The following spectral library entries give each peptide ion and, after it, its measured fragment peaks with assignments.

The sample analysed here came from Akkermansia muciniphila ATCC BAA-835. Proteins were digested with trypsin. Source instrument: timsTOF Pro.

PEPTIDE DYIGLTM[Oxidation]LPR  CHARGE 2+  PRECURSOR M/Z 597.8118
251.103 | 292 (a2) / 272.173 | 18 (y2) / 277.174 | 22 / 279.098 | 268 (b2) / 347.172 | 17 / 362.171 | 26 (internal-LTM[Oxidation]) / 368.226 | 16 (y3-NH3) / 374.172 | 35 (b3-H2O) / 385.250 | 54 (y3) / 385.263 | 20 /
387.199 | 17 / 392.181 | 40 (b3) / 393.192 | 19 / 399.231 | 18 / 419.189 | 16 / 421.206 | 38 (a4) / 442.276 | 35 / 449.202 | 124 (b4) / 468.294 | 38 (y4-CH4SO) / 503.285 | 18 /
515.269 | 19 (y4-NH3) / 526.301 | 21 / 532.289 | 131 (y4) / 568.771 | 16 / 569.340 | 113 (y5-CH4SO) / 594.816 | 17 / 633.334 | 474 (y5) / 645.327 | 25 (b6-H2O) / 669.369 | 21 / 682.423 | 64 (y6-CH4SO) /
739.442 | 321 (y7-CH4SO) / 746.420 | 289 (y6) / 771.415 | 18 / 785.428 | 50 (y7-H2O) / 803.440 | 999 (y7) / 804.374 | 19 / 852.529 | 105 (y8-CH4SO) / 916.526 | 339 (y8) / 1193.529 | 55 / 1193.601 | 19
Confidence in the match: 99%

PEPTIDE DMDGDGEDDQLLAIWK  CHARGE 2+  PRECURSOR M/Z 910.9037
333.189 | 850 (y2) / 359.118 | 117 (internal-DDQ) / 401.114 | 127 (b4-H2O) / 410.230 | 112 / 438.173 | 123 / 440.248 | 109 / 441.125 | 138 / 446.275 | 999 (y3) / 447.119 | 111 / 460.125 | 111 /
517.310 | 854 (y4) / 525.223 | 129 / 534.144 | 536 (b5) / 591.175 | 111 (b6) / 603.708 | 134 / 625.224 | 128 / 630.395 | 634 (y5) / 641.364 | 119 / 671.374 | 112 / 679.775 | 186 /
683.174 | 112 / 702.204 | 182 (b7-H2O) / 720.318 | 141 / 730.355 | 327 (y13^2) / 755.403 | 142 / 788.881 | 112 / 819.852 | 173 / 820.926 | 129 / 845.383 | 140 / 856.912 | 144 /
884.787 | 112 / 893.386 | 136 / 895.326 | 121 / 895.856 | 120 / 917.981 | 120 / 929.337 | 125 / 1078.301 | 133 / 1574.720 | 603 (y14) / 1802.772 | 409 / 1821.918 | 495
Confidence in the match: 99%

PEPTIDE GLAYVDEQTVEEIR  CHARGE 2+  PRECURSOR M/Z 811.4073
242.150 | 70 (b3) / 288.205 | 41 (y2) / 334.174 | 31 (internal-AYV) / 341.217 | 45 / 360.194 | 35 / 377.218 | 111 (a4) / 405.212 | 245 (b4) / 417.245 | 79 (y3) / 476.284 | 170 (a5) / 504.281 | 248 (b5) /
546.285 | 167 (y4) / 560.301 | 42 / 600.294 | 31 (y10-H2O^2) / 619.306 | 72 (b6) / 624.779 | 39 / 645.352 | 146 (y5) / 708.261 | 31 / 746.404 | 222 (y6) / 748.347 | 51 (b7) / 755.820 | 50 /
788.860 | 32 / 797.868 | 37 / 804.369 | 73 / 804.395 | 32 / 874.459 | 182 (y7) / 876.408 | 66 (b8) / 916.468 | 40 / 1003.503 | 71 (y8) / 1076.515 | 58 (b10) / 1118.530 | 293 (y9) /
1217.598 | 129 (y10) / 1380.665 | 293 (y11) / 1395.616 | 525 / 1451.695 | 185 (y12) / 1593.726 | 56 / 1603.781 | 252 / 1606.720 | 119 / 1620.753 | 49 / 1621.804 | 670 (precursor) / 1623.734 | 999
Confidence in the match: 99%

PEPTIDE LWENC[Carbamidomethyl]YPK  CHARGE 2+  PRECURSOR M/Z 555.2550
205.098 | 31 / 244.091 | 43 (internal-EN) / 244.160 | 49 / 245.078 | 33 / 264.138 | 31 / 272.174 | 211 (a2) / 275.081 | 31 (internal-NC[Carbamidomethyl]) / 300.162 | 105 / 300.170 | 150 (b2) / 302.175 | 30 /
386.112 | 66 / 390.170 | 31 / 407.227 | 44 (y3) / 417.187 | 33 / 430.167 | 41 (internal-WEN) / 448.182 | 30 / 470.749 | 32 / 476.734 | 31 / 498.247 | 43 / 545.771 | 31 /
567.255 | 68 (y4) / 681.300 | 436 (y5) / 682.253 | 42 / 792.333 | 77 (y6-H2O) / 793.311 | 100 (y6-NH3) / 810.314 | 46 / 810.342 | 999 (y6) / 812.314 | 51 / 818.371 | 47 / 821.307 | 54 /
868.354 | 30 / 964.373 | 61 / 979.394 | 228 (y7-NH3) / 996.409 | 116 / 996.418 | 460 (y7) / 1091.491 | 131 / 1108.549 | 78 / 1108.595 | 72 / 1109.506 | 316 (precursor) / 1110.422 | 58
Confidence in the match: 99%